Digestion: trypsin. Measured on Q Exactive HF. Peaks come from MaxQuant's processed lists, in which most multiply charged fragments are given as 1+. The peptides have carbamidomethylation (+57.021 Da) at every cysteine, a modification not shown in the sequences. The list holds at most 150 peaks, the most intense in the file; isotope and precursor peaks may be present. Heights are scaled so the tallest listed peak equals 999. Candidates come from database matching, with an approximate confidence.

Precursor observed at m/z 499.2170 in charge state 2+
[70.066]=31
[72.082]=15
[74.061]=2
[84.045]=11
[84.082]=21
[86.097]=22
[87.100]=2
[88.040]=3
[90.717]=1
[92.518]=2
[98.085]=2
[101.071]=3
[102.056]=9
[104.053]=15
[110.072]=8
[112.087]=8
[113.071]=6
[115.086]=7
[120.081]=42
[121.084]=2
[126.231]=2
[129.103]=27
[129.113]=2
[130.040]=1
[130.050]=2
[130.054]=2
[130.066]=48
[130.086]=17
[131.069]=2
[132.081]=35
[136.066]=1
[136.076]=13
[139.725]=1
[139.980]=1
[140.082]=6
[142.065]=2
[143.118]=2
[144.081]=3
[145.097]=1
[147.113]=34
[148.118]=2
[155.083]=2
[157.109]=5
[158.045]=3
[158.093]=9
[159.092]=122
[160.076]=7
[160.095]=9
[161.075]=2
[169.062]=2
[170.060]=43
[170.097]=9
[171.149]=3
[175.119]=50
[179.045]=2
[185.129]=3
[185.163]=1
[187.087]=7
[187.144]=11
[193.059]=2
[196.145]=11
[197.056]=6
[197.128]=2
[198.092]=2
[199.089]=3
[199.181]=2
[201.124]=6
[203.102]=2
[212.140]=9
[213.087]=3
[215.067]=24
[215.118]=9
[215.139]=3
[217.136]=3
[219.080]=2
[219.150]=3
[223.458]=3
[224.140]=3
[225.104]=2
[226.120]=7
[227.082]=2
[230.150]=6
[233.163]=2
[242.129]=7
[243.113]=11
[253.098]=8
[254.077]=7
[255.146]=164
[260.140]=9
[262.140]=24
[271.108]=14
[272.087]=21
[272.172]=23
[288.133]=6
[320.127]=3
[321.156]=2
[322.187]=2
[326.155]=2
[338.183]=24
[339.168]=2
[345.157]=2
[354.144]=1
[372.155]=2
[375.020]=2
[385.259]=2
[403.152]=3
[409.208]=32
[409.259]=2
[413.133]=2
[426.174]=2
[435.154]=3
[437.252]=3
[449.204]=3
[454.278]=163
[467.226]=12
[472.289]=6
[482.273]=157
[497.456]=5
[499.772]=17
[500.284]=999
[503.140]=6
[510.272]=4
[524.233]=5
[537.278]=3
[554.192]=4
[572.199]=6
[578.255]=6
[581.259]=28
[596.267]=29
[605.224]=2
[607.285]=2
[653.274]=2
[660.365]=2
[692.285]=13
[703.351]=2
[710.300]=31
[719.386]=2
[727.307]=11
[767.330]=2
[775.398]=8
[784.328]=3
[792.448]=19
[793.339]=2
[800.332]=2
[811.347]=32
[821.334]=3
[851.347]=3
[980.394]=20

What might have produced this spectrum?
1. WTEGDFDK (0.99)

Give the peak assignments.
147.113 y1+, 262.140 y2+, 409.208 y3+, 524.233 y4+, 581.259 y5+, 710.300 y6+, 811.347 y7+, 288.133 b2+, 129.103 y1-H2O+, 130.086 y1-NH3+, 692.285 y6-H2O+, 793.339 y7-H2O+, 260.140 a2+, 320.127 internal GDF, 435.154 internal GDFD, 74.061 imm. T, 84.045 imm. E-H2O, 84.082 imm. K-NH3, 88.040 imm. D, 102.056 imm. E, 120.081 imm. F, 159.092 imm. W, 121.084 imm. F isotope, 148.118 y1+ isotope, 160.095 imm. W isotope

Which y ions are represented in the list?
y1, y2, y3, y4, y5, y6 and y7.

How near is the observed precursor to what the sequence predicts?
Expected m/z 499.2167; deviation +0.6 ppm.

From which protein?
Scytalone dehydratase-like domain-containing protein (SMACR_02101, A0A8S8ZLP5), residues 154 to 161 (not unique: other genes encoding it, 1).

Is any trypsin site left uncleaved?
No, none.